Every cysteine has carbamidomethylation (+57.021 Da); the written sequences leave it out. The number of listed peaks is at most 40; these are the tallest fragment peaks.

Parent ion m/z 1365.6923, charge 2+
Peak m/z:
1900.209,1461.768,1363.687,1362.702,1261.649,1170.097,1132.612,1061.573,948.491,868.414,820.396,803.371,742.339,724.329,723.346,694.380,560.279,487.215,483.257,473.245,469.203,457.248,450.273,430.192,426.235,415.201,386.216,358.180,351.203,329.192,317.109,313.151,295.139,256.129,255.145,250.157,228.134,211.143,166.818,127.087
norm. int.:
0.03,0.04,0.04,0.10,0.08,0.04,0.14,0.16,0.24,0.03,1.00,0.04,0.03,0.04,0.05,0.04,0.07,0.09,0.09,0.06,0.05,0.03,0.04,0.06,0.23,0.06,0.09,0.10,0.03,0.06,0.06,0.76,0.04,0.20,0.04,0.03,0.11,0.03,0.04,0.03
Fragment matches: y(3) +GPR = 329.192, y(4) +G = 386.216, y(5) +S = 473.245, y(6) +S = 560.279, y(7) +Y = 723.346, y(8) +P = 820.396, y(9) +K = 948.491, y(10) +L = 1061.573, y(11) +A = 1132.612, y(12) +E = 1261.649, y(13) +T = 1362.702, y(14) +V = 1461.768, y(2)-NH3 = 255.145, y(8)-NH3 = 803.371, internal PL = 211.143, internal GIG = 228.134, internal GGSD = 317.109
Assignment: [Carbamyl]-N[Deamidated]IGIGGSDLGPLMVTEALKPYSSGGPR
ID confidence: fair, 75%
Alternatives: [Carbamyl]-NIGIGGSDLGPLMVTEALKPYSSGGPR via the M+1 peak - speculative, 15%
From protein: Glucose-6-phosphate isomerase (GPI, P06744)

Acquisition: Species of origin: Homo sapiens. How were the ions fragmented? By HCD.